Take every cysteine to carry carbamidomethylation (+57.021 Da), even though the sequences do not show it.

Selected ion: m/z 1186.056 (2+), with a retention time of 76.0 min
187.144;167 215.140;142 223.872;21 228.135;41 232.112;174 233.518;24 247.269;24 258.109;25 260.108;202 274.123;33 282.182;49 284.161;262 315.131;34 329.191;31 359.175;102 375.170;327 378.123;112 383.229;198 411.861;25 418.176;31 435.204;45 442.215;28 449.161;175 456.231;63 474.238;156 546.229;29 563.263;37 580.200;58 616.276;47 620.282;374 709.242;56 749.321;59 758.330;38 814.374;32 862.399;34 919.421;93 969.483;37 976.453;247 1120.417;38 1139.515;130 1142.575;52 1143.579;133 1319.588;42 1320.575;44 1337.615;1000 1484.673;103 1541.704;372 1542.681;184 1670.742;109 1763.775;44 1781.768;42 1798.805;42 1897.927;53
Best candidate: TLCVVQEGFPTYGGLEGGAMER (0.99)
Mods: only the fixed ones
Molecular formula: C102H159N27O34S2
Calculated monoisotopic mass: 2370.0984 Da
Share of listed intensity explained: 71%
Cleavages seen: 16 of 21
Precursor neutral mass: 2370.097 Da
Residues the ladder does not order: T1-L2, P10-T11, G18-A19, M20-R22
Identified fragments: 187.144: a2, 215.140: b2, 228.135: internal-VQ, 232.112: internal-CV-CO, 258.109: internal-QE, 260.108: internal-CV, 274.123: internal-LC, 315.131: internal-QEG, 359.175: internal-CVV, 375.170: b3, 418.176: y3-NH3, 435.204: y3, 456.231: b4-H2O, 474.238: b4, 546.229: y5-NH3, 563.263: y5, 620.282: y6, 749.321: y7, 862.399: y8, 919.421: y9, 976.453: y10, 1139.515: y11, 1319.588: y13-H2O, 1320.575: y13-NH3, 1337.615: y13, 1484.673: y14, 1541.704: y15, 1670.742: y16, 1781.768: y17-NH3, 1798.805: y17

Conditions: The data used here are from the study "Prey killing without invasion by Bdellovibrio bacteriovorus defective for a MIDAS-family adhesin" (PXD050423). Protein cleavage by trypsin. Spectra were acquired by HCD fragmentation; the instrument was Q Exactive.